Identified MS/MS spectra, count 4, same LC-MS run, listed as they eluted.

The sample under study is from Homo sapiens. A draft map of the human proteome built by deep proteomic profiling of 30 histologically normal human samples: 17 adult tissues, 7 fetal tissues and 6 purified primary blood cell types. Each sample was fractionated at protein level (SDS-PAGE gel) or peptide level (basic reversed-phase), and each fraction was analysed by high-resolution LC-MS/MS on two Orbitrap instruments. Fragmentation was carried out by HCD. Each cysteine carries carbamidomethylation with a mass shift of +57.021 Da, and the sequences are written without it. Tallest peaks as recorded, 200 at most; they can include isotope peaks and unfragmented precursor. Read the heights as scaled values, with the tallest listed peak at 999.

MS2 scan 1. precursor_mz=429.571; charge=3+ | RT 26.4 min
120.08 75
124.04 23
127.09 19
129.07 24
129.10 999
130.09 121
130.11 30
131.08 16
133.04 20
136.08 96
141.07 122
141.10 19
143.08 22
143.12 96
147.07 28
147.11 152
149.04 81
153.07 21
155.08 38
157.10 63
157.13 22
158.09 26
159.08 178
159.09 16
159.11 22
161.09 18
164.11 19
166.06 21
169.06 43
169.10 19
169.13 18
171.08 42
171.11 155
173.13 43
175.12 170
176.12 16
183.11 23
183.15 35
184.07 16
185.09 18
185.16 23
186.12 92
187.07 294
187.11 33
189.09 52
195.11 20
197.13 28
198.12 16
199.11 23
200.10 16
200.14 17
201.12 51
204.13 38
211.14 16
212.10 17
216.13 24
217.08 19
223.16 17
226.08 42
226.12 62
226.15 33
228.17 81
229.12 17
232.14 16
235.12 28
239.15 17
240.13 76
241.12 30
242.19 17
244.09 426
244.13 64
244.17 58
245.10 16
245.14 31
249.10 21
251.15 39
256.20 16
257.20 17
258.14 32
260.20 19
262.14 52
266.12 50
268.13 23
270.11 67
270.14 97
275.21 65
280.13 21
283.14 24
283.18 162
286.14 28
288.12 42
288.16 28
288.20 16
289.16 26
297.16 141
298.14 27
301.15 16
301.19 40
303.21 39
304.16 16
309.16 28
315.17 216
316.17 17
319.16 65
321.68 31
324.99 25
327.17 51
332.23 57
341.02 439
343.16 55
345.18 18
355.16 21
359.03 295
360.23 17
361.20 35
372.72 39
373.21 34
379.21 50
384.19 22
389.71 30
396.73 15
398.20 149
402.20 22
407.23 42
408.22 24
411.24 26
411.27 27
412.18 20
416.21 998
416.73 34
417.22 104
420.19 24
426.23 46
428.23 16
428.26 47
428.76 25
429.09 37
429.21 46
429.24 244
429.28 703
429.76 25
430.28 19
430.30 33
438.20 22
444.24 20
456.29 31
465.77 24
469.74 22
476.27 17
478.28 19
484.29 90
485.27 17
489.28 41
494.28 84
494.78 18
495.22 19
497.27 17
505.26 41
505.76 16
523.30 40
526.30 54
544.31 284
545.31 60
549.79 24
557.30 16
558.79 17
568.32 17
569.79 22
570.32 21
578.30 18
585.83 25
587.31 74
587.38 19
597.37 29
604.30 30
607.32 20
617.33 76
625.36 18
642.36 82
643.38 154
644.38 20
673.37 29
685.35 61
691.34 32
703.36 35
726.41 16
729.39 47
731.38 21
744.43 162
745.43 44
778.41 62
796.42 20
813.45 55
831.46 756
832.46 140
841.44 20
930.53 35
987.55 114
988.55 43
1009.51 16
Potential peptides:
1. IGEGVSTVKPGDK, probability 99%
Fragment assignments: 129.10 -> y(1)-H2O, 416.21 -> y(4), 831.46 -> y(8), 244.09 -> internal-GEG, 544.31 -> y(5), 283.18 -> internal-KPG, 744.43 -> y(7), 171.11 -> b(2), 643.38 -> y(6), 147.11 -> y(1), 398.20 -> y(4)-H2O, 832.46 -> y(8) isotope, 130.09 -> y(1)-NH3, 987.55 -> y(10), 417.22 -> y(4) isotope, 270.14 -> internal-VST-H2O, 143.12 -> a(2), 494.28 -> y(10)²⁺, 587.31 -> y(12)²⁺, 270.11 -> internal-PGD, 319.16 -> y(3), 244.13 -> y(2)-H2O, 545.31 -> y(5) isotope, 813.45 -> y(8)-H2O, 343.16 -> internal-GEGV, 526.30 -> y(5)-H2O, 262.14 -> y(2), 745.43 -> y(7) isotope, 988.55 -> y(10) isotope, 226.08 -> internal-GEG-H2O, 407.23 -> y(8)-H2O²⁺, 372.72 -> y(7)²⁺, 930.53 -> y(9), 130.11 -> y(1)-H2O isotope, 286.14 -> internal-EGV, 288.16 -> internal-VST, 549.79 -> y(11)-H2O²⁺, 465.77 -> y(9)²⁺, 268.13 -> internal-EGV-H2O, 644.38 -> y(6) isotope, 494.78 -> y(10)²⁺ isotope, 345.18 -> internal-GVST, 578.30 -> y(12)-H2O²⁺, 625.36 -> y(6)-H2O, 485.27 -> y(10)-H2O²⁺, 558.79 -> y(11)²⁺, 301.15 -> y(3)-H2O, 726.41 -> y(7)-H2O, 245.10 -> internal-GEG isotope

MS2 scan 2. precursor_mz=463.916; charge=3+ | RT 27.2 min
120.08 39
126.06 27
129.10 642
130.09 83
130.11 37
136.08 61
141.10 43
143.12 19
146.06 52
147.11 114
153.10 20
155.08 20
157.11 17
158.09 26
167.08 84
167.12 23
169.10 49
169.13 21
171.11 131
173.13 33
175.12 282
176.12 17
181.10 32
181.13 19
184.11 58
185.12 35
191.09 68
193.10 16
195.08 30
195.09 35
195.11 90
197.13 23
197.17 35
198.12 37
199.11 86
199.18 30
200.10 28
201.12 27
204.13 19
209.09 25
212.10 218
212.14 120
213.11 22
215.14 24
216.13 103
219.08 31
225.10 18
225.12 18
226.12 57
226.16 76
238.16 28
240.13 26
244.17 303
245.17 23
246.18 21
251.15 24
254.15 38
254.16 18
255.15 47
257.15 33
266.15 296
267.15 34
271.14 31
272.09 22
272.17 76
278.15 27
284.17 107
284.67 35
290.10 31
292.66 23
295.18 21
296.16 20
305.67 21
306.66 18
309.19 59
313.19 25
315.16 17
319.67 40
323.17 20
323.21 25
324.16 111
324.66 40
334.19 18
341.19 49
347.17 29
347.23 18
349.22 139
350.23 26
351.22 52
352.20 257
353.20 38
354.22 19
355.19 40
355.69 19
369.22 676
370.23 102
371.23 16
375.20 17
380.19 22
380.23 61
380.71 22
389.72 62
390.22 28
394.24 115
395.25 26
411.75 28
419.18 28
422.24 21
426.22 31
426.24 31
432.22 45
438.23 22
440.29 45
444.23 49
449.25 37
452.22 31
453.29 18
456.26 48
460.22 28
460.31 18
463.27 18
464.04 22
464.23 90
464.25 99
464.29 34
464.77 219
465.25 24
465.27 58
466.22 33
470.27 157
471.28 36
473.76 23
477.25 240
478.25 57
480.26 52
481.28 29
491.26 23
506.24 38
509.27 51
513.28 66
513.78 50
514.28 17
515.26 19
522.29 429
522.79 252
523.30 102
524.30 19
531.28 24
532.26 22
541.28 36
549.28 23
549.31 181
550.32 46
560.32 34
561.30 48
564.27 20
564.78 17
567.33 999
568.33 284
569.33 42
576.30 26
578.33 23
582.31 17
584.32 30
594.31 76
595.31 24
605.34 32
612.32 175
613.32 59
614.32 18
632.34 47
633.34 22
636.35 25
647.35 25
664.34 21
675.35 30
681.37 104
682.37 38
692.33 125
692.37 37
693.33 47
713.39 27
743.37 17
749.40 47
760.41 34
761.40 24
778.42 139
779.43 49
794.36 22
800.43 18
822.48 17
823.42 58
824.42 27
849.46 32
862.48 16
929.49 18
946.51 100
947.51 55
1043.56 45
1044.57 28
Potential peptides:
1. MSKPPAPNPTPPR, probability 99%
Fragment assignments: 567.33 -> y(5), 369.22 -> y(3), 522.29 -> y(10)²⁺, 266.15 -> internal-PPA, 568.33 -> y(5) isotope, 175.12 -> y(1), 352.20 -> y(3)-NH3, 522.79 -> y(10)²⁺ isotope, 477.25 -> internal-PPAPN, 212.10 -> internal-PN, 549.31 -> y(5)-H2O, 612.32 -> b(6), 470.27 -> y(4), 778.42 -> y(7), 171.11 -> internal-PT-CO, 394.24 -> internal-KPPA, 284.17 -> y(5)²⁺, 681.37 -> y(6), 216.13 -> internal-SK, 370.23 -> y(3) isotope, 946.51 -> y(9), 195.11 -> internal-PP, 199.11 -> internal-PT, 272.17 -> y(2), 594.31 -> b(6)-H2O, 226.16 -> internal-KP, 191.09 -> a(2), 513.28 -> y(10)-H2O²⁺, 389.72 -> y(7)²⁺, 613.32 -> b(6) isotope, 823.42 -> b(8), 184.11 -> internal-PN-CO, 478.25 -> internal-PPAPN isotope, 947.51 -> y(9) isotope, 351.22 -> y(3)-H2O, 169.10 -> internal-PA, 444.23 -> b(4), 779.43 -> y(7) isotope, 255.15 -> y(2)-NH3, 550.32 -> y(5)-H2O isotope, 1043.56 -> y(10), 141.10 -> internal-PA-CO, 569.33 -> y(5) 2nd isotope, 355.19 -> b(7)²⁺, 353.20 -> y(3)-NH3 isotope, 682.37 -> y(6) isotope, 198.12 -> internal-SK-H2O, 541.28 -> b(5), 471.28 -> y(4) isotope, 284.67 -> y(5)²⁺ isotope, 185.12 -> y(3)²⁺, 267.15 -> internal-PPA isotope, 760.41 -> y(7)-H2O, 181.10 -> internal-PT-H2O, 849.46 -> y(8), 271.14 -> b(5)²⁺, 219.08 -> b(2), 584.32 -> a(6), 347.17 -> b(3), 390.22 -> y(7)²⁺ isotope, 1044.57 -> y(10) isotope, 824.42 -> b(8) isotope, 278.15 -> internal-PTP-H2O, 395.25 -> internal-KPPA isotope, 158.09 -> y(1)-NH3, 313.19 -> internal-SKP, 323.21 -> internal-KPP, 595.31 -> b(6)-H2O isotope, 761.40 -> y(7)-NH3, 473.76 -> y(9)²⁺, 167.12 -> internal-PP-CO, 380.71 -> y(7)-H2O²⁺, 380.19 -> internal-PAPN, 213.11 -> internal-PN isotope, 664.34 -> y(6)-NH3, 295.18 -> internal-SKP-H2O, 296.16 -> internal-PTP, 355.69 -> b(7)²⁺ isotope, 614.32 -> b(6) 2nd isotope, 306.66 -> b(6)²⁺, 254.16 -> y(2)-H2O, 157.11 -> y(1)-H2O, 176.12 -> y(1) isotope, 371.23 -> y(3) 2nd isotope

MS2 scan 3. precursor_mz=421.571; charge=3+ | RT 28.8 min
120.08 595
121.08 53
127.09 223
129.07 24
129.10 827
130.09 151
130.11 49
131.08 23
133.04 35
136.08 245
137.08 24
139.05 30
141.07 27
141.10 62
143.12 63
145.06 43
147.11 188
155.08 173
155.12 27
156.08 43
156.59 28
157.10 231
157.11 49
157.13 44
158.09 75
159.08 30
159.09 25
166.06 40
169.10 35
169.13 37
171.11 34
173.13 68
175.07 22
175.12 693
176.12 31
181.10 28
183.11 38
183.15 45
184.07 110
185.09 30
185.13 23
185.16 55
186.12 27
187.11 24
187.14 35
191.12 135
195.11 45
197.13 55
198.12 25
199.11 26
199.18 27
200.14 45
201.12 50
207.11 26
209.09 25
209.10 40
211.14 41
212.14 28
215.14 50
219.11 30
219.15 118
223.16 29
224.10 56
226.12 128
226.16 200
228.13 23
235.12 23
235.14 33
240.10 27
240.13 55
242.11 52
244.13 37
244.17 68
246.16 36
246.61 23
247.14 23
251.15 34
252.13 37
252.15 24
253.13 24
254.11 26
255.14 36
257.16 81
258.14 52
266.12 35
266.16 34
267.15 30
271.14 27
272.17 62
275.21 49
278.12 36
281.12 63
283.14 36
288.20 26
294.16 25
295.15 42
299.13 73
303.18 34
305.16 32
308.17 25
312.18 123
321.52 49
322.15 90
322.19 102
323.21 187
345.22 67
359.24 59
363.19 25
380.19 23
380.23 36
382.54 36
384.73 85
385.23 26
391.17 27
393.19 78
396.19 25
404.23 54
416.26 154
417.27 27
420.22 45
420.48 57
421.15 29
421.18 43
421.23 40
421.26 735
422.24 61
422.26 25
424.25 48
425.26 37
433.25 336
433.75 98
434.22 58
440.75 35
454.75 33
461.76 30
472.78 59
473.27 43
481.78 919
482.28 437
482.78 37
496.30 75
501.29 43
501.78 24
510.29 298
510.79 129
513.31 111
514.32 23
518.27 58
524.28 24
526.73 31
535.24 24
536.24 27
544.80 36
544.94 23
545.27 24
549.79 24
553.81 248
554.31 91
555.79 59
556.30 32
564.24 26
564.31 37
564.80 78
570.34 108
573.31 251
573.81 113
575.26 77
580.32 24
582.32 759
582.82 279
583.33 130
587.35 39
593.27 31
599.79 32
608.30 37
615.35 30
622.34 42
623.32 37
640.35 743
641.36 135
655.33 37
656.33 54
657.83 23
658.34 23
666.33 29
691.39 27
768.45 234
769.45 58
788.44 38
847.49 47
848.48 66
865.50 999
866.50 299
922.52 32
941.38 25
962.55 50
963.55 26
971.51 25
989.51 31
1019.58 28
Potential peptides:
1. VGSGPPKGTGLHR, probability 99%
Fragment assignments: 865.50 -> y(8), 481.78 -> y(9)²⁺, 129.10 -> a(2), 582.32 -> y(12)²⁺, 640.35 -> y(6), 175.12 -> y(1), 482.28 -> y(9)²⁺ isotope, 433.25 -> y(8)²⁺, 866.50 -> y(8) isotope, 510.29 -> y(10)²⁺, 582.82 -> y(12)²⁺ isotope, 573.31 -> y(12)-H2O²⁺, 553.81 -> y(11)²⁺, 768.45 -> y(7), 157.10 -> b(2), 127.09 -> internal-GP-CO, 226.16 -> internal-PK, 323.21 -> internal-PPK, 155.08 -> internal-GP, 641.36 -> y(6) isotope, 583.33 -> y(5), 510.79 -> y(10)²⁺ isotope, 226.12 -> b(3)-H2O, 312.18 -> y(2), 573.81 -> y(12)-H2O²⁺ isotope, 433.75 -> y(8)²⁺ isotope, 554.31 -> y(11)²⁺ isotope, 384.73 -> y(7)²⁺, 158.09 -> y(1)-NH3, 299.13 -> internal-GSGP, 848.48 -> y(8)-NH3, 143.12 -> internal-GL-CO, 472.78 -> y(9)-H2O²⁺, 769.45 -> y(7) isotope, 224.10 -> internal-SGP-H2O, 242.11 -> internal-SGP, 962.55 -> y(9), 130.11 -> a(2) isotope, 157.11 -> y(1)-H2O, 424.25 -> y(8)-H2O²⁺, 847.49 -> y(8)-H2O, 195.11 -> internal-PP, 145.06 -> internal-GS, 473.27 -> y(9)-NH3²⁺, 501.29 -> y(10)-H2O²⁺, 295.15 -> y(2)-NH3, 622.34 -> y(6)-H2O, 425.26 -> y(3), 252.13 -> internal-GPP, 623.32 -> y(6)-NH3, 482.78 -> y(9)²⁺ 2nd isotope, 244.13 -> b(3), 380.23 -> internal-GPPK, 283.14 -> b(4)-H2O, 171.11 -> internal-GL, 251.15 -> internal-LH, 176.12 -> y(1) isotope, 159.08 -> internal-GT, 223.16 -> internal-LH-CO, 1019.58 -> y(10), 156.59 -> y(2)²⁺, 141.07 -> internal-GT-H2O, 186.12 -> internal-KG, 963.55 -> y(9) isotope, 385.23 -> y(7)²⁺ isotope, 308.17 -> internal-GLH, 131.08 -> internal-GT-CO, 380.19 -> b(5)-H2O

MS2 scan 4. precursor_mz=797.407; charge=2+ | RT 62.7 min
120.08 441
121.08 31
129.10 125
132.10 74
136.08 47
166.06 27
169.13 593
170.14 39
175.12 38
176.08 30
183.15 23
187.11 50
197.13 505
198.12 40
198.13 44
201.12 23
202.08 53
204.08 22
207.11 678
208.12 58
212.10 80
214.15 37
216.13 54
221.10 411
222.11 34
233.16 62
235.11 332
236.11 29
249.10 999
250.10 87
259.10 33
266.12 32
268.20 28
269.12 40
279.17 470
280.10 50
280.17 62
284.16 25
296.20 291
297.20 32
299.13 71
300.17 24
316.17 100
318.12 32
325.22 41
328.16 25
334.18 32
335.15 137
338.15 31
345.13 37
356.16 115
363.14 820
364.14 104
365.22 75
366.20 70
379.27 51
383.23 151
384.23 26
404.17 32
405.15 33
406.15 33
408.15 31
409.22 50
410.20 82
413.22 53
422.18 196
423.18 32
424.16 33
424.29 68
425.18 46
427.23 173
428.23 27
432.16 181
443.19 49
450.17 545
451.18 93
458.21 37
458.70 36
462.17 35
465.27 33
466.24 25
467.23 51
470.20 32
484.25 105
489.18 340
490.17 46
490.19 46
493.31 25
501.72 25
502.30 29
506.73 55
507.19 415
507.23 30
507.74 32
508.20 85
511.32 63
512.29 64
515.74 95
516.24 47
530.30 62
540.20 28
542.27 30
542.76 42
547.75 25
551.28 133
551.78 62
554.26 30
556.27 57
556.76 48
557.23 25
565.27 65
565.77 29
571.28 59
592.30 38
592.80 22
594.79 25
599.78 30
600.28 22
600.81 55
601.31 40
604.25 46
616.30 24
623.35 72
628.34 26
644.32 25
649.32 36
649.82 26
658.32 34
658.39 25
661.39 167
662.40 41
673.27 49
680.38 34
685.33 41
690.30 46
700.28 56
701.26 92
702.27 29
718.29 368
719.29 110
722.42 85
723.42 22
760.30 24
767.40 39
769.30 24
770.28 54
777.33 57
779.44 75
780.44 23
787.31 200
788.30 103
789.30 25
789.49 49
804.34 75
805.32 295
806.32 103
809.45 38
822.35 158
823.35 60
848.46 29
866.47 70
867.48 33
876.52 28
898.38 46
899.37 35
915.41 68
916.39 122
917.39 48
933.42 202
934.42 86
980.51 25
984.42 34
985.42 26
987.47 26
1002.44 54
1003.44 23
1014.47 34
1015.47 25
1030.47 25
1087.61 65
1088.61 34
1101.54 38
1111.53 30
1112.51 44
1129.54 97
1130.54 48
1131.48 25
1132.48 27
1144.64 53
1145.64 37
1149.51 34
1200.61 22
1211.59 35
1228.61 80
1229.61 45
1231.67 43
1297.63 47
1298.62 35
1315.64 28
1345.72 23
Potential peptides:
1. [-17.0265]-QHNSGPNSKPVVSFI, probability 99%
Fragment assignments: 249.10 -> b(2), 363.14 -> b(3), 207.11 -> internal-SF-CO, 169.13 -> internal-PV-CO, 450.17 -> b(4), 197.13 -> internal-PV, 279.17 -> y(2), 120.08 -> imm(F), 507.19 -> b(5), 221.10 -> a(2), 718.29 -> b(7), 489.18 -> b(5)-H2O, 235.11 -> internal-SF, 805.32 -> b(8), 296.20 -> internal-PVV, 933.42 -> b(9), 787.31 -> b(8)-H2O, 422.18 -> a(4), 432.16 -> b(4)-H2O, 427.23 -> internal-PNSK, 661.39 -> y(6), 383.23 -> internal-PVVS, 335.15 -> a(3), 916.39 -> b(9)-NH3, 356.16 -> internal-NSGP, 719.29 -> b(7) isotope, 364.14 -> b(3) isotope, 806.32 -> b(8) isotope, 316.17 -> internal-VSF-H2O, 1129.54 -> b(11), 515.74 -> b(10)²⁺, 451.18 -> b(4) isotope, 701.26 -> b(7)-NH3, 250.10 -> b(2) isotope, 934.42 -> b(9) isotope, 508.20 -> b(5) isotope, 1228.61 -> b(12), 212.10 -> internal-PN, 132.10 -> y(1), 623.35 -> internal-PNSKPV, 299.13 -> internal-PNS, 366.20 -> y(3), 424.29 -> internal-KPVV, 915.41 -> b(9)-H2O, 565.27 -> b(11)²⁺, 1087.61 -> y(10), 530.30 -> internal-PVVSF, 280.17 -> y(2) isotope, 208.12 -> internal-SF-CO isotope, 556.27 -> b(11)-H2O²⁺, 777.33 -> a(8), 700.28 -> b(7)-H2O, 506.73 -> b(10)-H2O²⁺, 216.13 -> internal-SK, 202.08 -> internal-NS, 1144.64 -> y(11), 187.11 -> internal-VS, 789.49 -> y(7), 917.39 -> b(9)-NH3 isotope, 556.76 -> b(11)-H2O²⁺ isotope, 1130.54 -> b(11) isotope, 1297.63 -> b(13)-H2O, 516.24 -> b(10)²⁺ isotope, 604.25 -> b(6), 490.17 -> b(5)-NH3, 690.30 -> a(7), 490.19 -> b(5)-H2O isotope, 1229.61 -> b(12) isotope, 198.13 -> internal-PV isotope, 1112.51 -> b(11)-NH3, 1231.67 -> y(12), 662.40 -> y(6) isotope, 325.22 -> internal-KPV, 269.12 -> internal-GPN, 198.12 -> internal-SK-H2O, 170.14 -> internal-PV-CO isotope, 1101.54 -> a(11), 345.13 -> b(3)-H2O, 1145.64 -> y(11) isotope, 458.21 -> b(9)-H2O²⁺, 649.32 -> b(13)-H2O²⁺, 458.70 -> b(9)-NH3²⁺, 1298.62 -> b(13)-H2O isotope, 1211.59 -> b(12)-NH3, 1088.61 -> y(10) isotope, 222.11 -> a(2) isotope, 658.32 -> b(13)²⁺, 465.27 -> y(4), 259.10 -> internal-NSG, 297.20 -> internal-PVV isotope, 423.18 -> a(4) isotope, 334.18 -> internal-VSF, 121.08 -> imm(F) isotope, 1111.53 -> b(11)-H2O, 507.23 -> b(10)-NH3²⁺, 236.11 -> internal-SF isotope, 702.27 -> b(7)-NH3 isotope, 565.77 -> b(11)²⁺ isotope, 1315.64 -> b(13), 876.52 -> y(8), 428.23 -> internal-PNSK isotope, 384.23 -> internal-PVVS isotope, 649.82 -> b(13)-H2O²⁺ isotope, 1030.47 -> b(10), 1345.72 -> y(13), 1200.61 -> a(12)